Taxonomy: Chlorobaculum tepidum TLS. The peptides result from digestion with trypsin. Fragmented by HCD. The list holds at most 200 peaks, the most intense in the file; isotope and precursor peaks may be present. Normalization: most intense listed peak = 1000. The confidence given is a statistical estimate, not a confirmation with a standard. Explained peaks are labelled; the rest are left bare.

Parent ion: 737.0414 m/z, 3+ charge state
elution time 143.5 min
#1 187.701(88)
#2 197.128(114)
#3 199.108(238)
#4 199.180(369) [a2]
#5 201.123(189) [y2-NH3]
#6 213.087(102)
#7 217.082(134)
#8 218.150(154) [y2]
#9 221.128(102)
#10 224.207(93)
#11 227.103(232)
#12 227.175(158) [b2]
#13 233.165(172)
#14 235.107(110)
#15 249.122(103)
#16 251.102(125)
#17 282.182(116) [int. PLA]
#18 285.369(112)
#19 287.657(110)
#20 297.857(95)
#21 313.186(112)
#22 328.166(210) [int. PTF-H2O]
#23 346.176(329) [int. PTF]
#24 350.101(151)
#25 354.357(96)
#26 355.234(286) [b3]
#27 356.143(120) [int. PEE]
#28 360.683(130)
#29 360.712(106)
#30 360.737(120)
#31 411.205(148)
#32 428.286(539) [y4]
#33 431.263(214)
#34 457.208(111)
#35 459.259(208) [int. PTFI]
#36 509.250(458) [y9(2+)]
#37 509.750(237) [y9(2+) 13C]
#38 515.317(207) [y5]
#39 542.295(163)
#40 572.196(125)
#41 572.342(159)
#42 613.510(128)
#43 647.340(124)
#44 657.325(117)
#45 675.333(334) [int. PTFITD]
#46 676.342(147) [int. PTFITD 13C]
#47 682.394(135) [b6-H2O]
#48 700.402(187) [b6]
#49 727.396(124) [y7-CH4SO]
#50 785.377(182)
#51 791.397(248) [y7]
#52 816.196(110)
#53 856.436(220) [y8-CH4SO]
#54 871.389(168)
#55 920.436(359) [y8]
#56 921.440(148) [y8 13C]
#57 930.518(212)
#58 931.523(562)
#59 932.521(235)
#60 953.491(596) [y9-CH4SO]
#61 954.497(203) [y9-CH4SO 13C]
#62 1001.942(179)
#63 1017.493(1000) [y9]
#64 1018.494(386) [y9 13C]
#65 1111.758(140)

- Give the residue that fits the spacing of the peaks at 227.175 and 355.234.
  Observed 128.059, residue mass 128.059, matched to glutamine (Q).

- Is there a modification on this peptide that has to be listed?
  Yes, modified as follows: oxidation on M14.

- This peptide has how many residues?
  It contains 19 residues.

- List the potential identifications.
  LIQPTFITDYPEEM(+15.99)SPLAK (confidence 99%)

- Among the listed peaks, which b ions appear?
  b2, b3 and b6.

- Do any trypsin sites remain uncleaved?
  No site was missed.

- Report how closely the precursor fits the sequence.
  From the calculated m/z, 737.0414, an error of 0.0 ppm follows.

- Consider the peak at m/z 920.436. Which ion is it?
  At m/z 920.436: y8, corresponding to the last 8 residues (EEMSPLAK), charge 1+.